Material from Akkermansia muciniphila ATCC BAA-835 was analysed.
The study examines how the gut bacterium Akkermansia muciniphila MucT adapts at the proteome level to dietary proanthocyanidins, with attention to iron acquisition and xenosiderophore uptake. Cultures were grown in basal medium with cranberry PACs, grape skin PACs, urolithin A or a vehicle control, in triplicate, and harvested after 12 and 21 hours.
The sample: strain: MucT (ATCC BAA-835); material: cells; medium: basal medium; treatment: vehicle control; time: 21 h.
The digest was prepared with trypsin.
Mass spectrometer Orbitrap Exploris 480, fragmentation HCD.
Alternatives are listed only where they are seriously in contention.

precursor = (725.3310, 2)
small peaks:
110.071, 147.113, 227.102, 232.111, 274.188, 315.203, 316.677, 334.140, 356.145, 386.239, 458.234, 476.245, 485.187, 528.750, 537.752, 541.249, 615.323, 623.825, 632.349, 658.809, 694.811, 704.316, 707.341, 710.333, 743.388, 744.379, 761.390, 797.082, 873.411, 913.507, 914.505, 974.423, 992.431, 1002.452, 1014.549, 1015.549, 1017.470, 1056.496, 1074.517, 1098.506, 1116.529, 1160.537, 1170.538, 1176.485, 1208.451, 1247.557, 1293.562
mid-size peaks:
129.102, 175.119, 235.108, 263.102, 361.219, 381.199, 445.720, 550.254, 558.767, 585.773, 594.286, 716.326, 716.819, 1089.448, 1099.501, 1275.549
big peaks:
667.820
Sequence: DFAPEEERDSVR 90%
Molecular formula: C60H92N18O24
Calculated monoisotopic mass: 1448.6532 Da
Precursor error: -4.0 ppm
Observed mass: 1448.647 Da
Order not fixed by the main ion series: P4-E5
What each peak is:
y1: 175.119
y2: 274.188
y3: 361.219
y4: 476.245
y5: 632.349
y6: 761.390
y6 2+: 381.199
y7 2+: 445.720
y9: 1116.529
y9 2+: 558.767
y10 2+: 594.286
y11 2+: 667.820
b2: 263.102
b3: 334.140
b8: 974.423
b9: 1089.448
b10: 1176.485
b11: 1275.549
y4-H2O: 458.234
y5-NH3: 615.323
y7-NH3: 873.411
y8-NH3: 1002.452
y9-NH3: 1099.501
y9-NH3 2+: 550.254
y10-NH3: 1170.538
y10-NH3 2+: 585.773
y11-H2O 2+: 658.809
a2: 235.108
a11: 1247.557
prec-H2O 2+: 716.326
prec-NH3 2+: 716.819
int. PE: 227.102
int. PEE: 356.145
int. PEEE: 485.187